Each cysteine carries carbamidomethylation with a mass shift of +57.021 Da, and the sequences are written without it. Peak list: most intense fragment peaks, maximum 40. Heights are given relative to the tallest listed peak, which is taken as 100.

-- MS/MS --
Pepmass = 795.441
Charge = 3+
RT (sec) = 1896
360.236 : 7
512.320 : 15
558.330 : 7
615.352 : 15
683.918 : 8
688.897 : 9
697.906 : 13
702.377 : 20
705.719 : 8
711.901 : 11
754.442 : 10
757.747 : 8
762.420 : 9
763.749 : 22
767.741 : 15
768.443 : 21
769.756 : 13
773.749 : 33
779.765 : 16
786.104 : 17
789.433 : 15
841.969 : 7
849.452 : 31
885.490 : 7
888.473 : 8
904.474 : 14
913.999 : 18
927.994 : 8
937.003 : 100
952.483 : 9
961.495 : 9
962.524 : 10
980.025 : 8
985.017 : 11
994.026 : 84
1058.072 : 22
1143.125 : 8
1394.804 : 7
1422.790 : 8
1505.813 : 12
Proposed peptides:
* VGLKNPNRPIAS[Formyl]FIFSGPTGVGK (confidence 0.80)
* none of these (confidence 0.20)
Assigned peaks: 512.320 (b5), 558.330 (y6), 615.352 (y7), 702.377 (y8), 705.719 (y20³⁺), 711.901 (b13²⁺), 762.420 (y22³⁺), 768.443 (b14²⁺), 789.433 (prec-H2O³⁺), 841.969 (b15²⁺), 849.452 (y9), 885.490 (b16²⁺), 888.473 (y17²⁺), 913.999 (b17²⁺), 927.994 (y18-H2O²⁺), 937.003 (y18²⁺), 962.524 (y10), 985.017 (y19-H2O²⁺), 994.026 (y19²⁺), 1058.072 (y20²⁺), 1143.125 (y22²⁺), 1422.790 (b13), 1505.813 (y15)

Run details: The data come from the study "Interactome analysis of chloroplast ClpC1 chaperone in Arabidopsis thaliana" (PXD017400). The sample analysed here came from Arabidopsis thaliana. In vivo substrate trapping of the chloroplast chaperone CLPC1 in Arabidopsis thaliana. Rosette leaf extracts from plants expressing STREPII-tagged CLPC1 wild type or a Walker B trap mutant were affinity purified and analysed by gel-slice LC-MS/MS to find enriched interactors. Conditions of this sample: material: rosette leaf, StrepTactin affinity eluate. Digestion protease: trypsin. The instrument was Q Exactive.